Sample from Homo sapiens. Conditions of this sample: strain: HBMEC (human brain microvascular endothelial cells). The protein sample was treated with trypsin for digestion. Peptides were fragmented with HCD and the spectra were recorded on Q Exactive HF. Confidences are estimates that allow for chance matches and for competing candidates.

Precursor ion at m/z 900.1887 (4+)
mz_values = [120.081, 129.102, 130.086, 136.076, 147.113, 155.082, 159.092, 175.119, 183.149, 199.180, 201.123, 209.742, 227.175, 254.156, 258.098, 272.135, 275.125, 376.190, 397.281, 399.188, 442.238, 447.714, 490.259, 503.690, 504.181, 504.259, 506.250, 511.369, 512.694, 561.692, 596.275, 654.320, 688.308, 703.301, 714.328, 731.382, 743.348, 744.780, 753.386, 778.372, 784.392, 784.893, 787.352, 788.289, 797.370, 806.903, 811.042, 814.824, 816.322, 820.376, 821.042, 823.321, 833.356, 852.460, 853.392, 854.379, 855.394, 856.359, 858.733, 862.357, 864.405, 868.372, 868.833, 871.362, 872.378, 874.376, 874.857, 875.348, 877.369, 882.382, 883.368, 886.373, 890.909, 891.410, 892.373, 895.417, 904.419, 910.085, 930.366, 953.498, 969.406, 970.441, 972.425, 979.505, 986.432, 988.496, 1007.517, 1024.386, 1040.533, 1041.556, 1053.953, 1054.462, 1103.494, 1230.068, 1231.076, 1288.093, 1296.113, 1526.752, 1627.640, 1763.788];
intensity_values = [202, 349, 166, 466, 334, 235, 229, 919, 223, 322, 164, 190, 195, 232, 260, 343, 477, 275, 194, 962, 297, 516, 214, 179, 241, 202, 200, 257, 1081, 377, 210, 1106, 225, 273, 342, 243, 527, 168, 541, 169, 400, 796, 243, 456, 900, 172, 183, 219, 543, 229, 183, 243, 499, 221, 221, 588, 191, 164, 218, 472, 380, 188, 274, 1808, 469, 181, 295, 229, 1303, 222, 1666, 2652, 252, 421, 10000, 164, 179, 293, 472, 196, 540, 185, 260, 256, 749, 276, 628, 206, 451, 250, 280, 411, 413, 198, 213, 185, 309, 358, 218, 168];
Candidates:
1. RPHDYQPLPGMSENPSVYVPGVVSTVVPDSAHK, carrying a potassium ion in place of a proton (+37.956 Da) at an undetermined site 90%
Precursor neutral mass: 3596.726 Da
Peaks accounted for:
147.113: y1+
442.238: y4+
654.320: y6+
753.386: y7+
852.460: y8+
953.498: y9+
1040.533: y10+
1296.113: y25++
864.405: y25+++
254.156: b2+
506.250: b4+
797.370: b6+
399.188: b6++
447.714: b7++
1007.517: b8+
504.259: b8++
972.425: b17++
1053.953: b18++
1103.494: b19++
787.352: b21+++
1230.068: b22++
820.376: b22+++
853.392: b23+++
129.102: y1-H2O+
130.086: y1-NH3+
979.505: a8+
136.076: Imm-Y
1054.462: b18++ iso1